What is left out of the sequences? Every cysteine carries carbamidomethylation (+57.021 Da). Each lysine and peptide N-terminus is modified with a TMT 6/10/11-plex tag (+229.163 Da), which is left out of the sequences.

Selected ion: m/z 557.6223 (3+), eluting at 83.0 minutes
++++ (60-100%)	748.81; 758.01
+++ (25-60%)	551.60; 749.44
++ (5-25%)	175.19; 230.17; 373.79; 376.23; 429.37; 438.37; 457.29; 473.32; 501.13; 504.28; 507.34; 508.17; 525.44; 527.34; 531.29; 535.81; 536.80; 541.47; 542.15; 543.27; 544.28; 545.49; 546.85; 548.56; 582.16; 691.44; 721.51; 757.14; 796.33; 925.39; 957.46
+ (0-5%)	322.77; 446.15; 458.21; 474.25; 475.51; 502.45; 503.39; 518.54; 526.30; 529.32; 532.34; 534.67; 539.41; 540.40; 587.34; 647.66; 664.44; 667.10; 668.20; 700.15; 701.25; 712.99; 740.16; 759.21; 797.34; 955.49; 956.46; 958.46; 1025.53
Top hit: NCYEEVKDR [near certain]
Molecular formula: C65[13C]8H117N17[15N]2O23S
Calculated mass: 1669.8500 Da
Precursor error: -2.9 ppm
Bonds covered: 6 of 8
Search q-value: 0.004
Source protein: Cofilin-1 (Cfl1, P45592)
Protein positions: 138-146
Taxon: Rattus norvegicus
Observed mass: 1669.845 Da
Termini: one end was not made by the enzyme
Peak annotations:
m/z 175.19: y1
m/z 373.79: y4++
m/z 438.37: y5++
m/z 504.28: b2
m/z 551.60: precursor-H2O+++
m/z 664.44: y8++
m/z 691.44: b7++
m/z 748.81: b8++
m/z 796.33: b4
m/z 797.34: b4 13C
m/z 925.39: b5

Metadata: The sample was sourced from Rattus norvegicus. Conditions of this sample: strain: Han Wistar (RjHan:WI); time: 12 weeks on diet; diet: CDAA and CSAA animals mixed in one TMT plex. Peptides were generated by digestion with trypsin. Fragmentation by CID; spectra measured on Orbitrap Fusion Lumos. Fragment masses are of low resolution, good to about 0.5 m/z.